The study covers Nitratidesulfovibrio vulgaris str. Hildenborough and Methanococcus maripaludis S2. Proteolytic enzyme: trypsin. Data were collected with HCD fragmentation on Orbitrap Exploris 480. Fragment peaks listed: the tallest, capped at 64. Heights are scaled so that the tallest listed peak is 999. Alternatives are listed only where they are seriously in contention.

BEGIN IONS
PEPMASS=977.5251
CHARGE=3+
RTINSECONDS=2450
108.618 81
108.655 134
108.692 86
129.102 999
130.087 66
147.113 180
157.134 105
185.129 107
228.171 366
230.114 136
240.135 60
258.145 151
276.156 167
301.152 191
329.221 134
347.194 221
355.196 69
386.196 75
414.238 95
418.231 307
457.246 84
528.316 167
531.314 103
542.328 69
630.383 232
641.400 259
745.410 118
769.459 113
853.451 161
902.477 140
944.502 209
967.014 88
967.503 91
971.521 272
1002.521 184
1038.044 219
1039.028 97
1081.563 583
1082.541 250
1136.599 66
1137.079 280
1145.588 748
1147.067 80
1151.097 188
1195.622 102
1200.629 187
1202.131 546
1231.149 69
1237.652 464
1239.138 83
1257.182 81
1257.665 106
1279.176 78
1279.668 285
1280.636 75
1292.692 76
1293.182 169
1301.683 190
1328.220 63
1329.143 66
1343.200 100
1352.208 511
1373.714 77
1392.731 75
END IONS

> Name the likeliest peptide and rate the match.
VKTQAIQSAAESTEMLLRIDDVIAAEK
Confidence: firm, 99%

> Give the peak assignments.
129.102 [y(1)-H2O], 1145.588 [y(21)(2+)], 1081.563 [y(20)(2+)], 1202.131 [y(22)(2+)], 1352.208 [y(25)(2+)], 1237.652 [y(23)(2+)], 228.171 [b(2)], 418.231 [y(4)], 1137.079 [y(21)-NH3(2+)], 971.521 [precursor-H2O(3+)], 641.400 [b(6)], 630.383 [y(6)], 347.194 [y(3)], 1038.044 [y(19)(2+)], 944.502 [y(26)(3+)], 301.152 [internal TQA], 1301.683 [y(24)(2+)], 1151.097 [b(21)(2+)], 1200.629 [b(22)(2+)], 1002.521 [y(18)(2+)], 147.113 [y(1)], 276.156 [y(2)], 528.316 [b(5)], 258.145 [y(2)-H2O], 902.477 [y(16)(2+)], 230.114 [internal TQ], 329.221 [b(3)], 745.410 [y(7)], 769.459 [b(7)], 185.129 [internal AI], 157.134 [internal AI-CO], 531.314 [y(5)], 1343.200 [y(25)-H2O(2+)], 414.238 [internal TQAI], 967.014 [y(17)(2+)], 1257.182 [b(23)(2+)], 1292.692 [b(24)(2+)], 1392.731 [b(26)(2+)], 130.087 [y(1)-NH3], 1328.220 [b(25)(2+)]